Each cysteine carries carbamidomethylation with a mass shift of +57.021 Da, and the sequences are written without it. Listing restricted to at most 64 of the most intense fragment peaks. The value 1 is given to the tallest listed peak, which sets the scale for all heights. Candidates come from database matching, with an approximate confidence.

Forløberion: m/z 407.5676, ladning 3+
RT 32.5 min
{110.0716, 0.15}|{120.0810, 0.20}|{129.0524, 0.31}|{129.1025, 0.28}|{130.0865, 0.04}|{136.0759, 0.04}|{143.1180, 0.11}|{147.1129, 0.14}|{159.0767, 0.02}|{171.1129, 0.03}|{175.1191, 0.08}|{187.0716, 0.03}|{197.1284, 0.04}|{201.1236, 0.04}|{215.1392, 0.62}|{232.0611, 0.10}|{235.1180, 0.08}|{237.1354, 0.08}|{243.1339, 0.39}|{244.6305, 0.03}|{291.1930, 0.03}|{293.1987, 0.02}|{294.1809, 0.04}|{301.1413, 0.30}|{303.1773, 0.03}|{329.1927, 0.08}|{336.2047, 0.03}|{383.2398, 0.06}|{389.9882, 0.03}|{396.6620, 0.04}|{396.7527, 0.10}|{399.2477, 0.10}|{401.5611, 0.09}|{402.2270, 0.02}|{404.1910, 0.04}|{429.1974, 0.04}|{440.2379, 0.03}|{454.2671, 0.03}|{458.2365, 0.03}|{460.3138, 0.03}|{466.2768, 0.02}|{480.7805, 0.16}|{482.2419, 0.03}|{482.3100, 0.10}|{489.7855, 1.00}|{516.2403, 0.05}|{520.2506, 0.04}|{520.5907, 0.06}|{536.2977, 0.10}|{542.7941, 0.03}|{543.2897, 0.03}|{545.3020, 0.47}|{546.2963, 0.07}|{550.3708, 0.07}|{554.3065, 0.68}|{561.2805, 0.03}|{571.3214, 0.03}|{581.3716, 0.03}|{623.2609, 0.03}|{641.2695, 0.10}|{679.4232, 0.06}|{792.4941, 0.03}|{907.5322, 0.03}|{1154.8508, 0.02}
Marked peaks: y8++ 489.79, y9++ 554.31, a2+ 215.14, y9-H2O++ 545.30, b2+ 243.13, y1-H2O+ 129.10, imm F 120.08, y8-H2O++ 480.78, y1+ 147.11, y6++ 396.75, prec-H2O+++ 401.56, y4+ 550.37, y2+ 294.18, y1-NH3+ 130.09, b4+ 429.20, internal-AD 187.07, y7++ 454.27, y7+ 907.53, y6+ 792.49, y7+++ 303.18, internal-AD-CO 159.08
Candidates: {"LEADLEKKFK": "99%"}
Calculated monoisotopic mass: 1219.6812 Da
Explained intensity: 62%
Bonds covered: 7 of 9
Taxon: Homo sapiens
Precursor neutral mass: 1219.681 Da
Order not shown by the fragments: L5-E6

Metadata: Sample species: Homo sapiens. The peptides result from digestion with trypsin. Fragmentation technique: HCD.